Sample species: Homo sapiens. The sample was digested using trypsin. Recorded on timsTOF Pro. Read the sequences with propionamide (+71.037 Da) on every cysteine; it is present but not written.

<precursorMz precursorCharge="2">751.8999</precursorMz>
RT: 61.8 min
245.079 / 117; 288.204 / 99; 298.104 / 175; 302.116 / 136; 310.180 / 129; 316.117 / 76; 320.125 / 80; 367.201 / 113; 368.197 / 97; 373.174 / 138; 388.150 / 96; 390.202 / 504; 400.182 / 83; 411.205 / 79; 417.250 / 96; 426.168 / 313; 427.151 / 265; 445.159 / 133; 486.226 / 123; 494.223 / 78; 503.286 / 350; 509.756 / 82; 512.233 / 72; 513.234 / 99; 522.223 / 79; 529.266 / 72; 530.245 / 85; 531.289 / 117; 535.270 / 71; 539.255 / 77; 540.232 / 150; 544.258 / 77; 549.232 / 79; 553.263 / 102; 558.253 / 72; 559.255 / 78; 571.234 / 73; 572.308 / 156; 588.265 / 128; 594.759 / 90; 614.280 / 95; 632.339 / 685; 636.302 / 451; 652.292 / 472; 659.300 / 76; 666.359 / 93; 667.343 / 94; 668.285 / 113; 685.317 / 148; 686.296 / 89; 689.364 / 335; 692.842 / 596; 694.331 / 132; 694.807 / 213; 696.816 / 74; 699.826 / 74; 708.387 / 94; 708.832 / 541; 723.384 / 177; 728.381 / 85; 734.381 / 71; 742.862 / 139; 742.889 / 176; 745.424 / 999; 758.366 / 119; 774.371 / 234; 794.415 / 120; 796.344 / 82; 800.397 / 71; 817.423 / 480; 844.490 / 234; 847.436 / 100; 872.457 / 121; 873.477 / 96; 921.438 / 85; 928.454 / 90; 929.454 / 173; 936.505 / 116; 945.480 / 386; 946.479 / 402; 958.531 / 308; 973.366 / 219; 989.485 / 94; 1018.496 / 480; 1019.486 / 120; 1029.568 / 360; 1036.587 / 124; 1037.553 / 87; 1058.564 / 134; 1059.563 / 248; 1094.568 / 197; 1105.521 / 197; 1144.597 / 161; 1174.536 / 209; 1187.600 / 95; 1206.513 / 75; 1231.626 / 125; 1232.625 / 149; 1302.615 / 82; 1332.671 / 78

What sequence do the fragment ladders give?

Precursor at m/z 751.8999 and 2+, hence neutral mass 1501.785 Da.

y series, read from the C-terminus, beginning at water plus a proton (19.018):
y2 288.204: +269.186 = a mass that would fit L/I + R
y3 417.250: +129.046 = E
y4 531.289: +114.039 = N
y5 632.339: +101.050 = T
y6 745.424: +113.085 = L/I
y7 844.490: +99.066 = V
y8 958.531: +114.041 = N
y9 1029.568: +71.037 = A
y10 1144.597: +115.029 = D
y11 1231.626: +87.029 = S
y12 1332.671: +101.045 = T
Intact peptide (MH+) less the final y ion: 170.12 = a mass that would fit A + V, or G + L/I

b ions read from the N-terminal end; the starting point is a proton (1.007):
b 659.300: +658.293 = a stretch of undetermined residues
b 758.366: +99.066 = V

What the steps support is <170.12>TSDANVLTNE<269.186>; they leave the rest open. L = Leu or Ile.

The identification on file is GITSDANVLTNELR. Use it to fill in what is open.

170.12 Da is GI, whose residues add up to 170.106.
269.186 Da is LR, whose residues add up to 269.185.
The peptide's calculated mass is 1501.774 Da.

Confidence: 99%
Identified fragments:
288.204  y2
417.250  y3
531.289  y4
632.339  y5
745.424  y6
844.490  y7
958.531  y8
1029.568  y9
1144.597  y10
1231.626  y11
1332.671  y12
723.384  y13^2
659.300  b7
758.366  b8
742.889  prec-H2O^2
388.150  int. SDAN
400.182  int. DANV
1232.625  y11 13C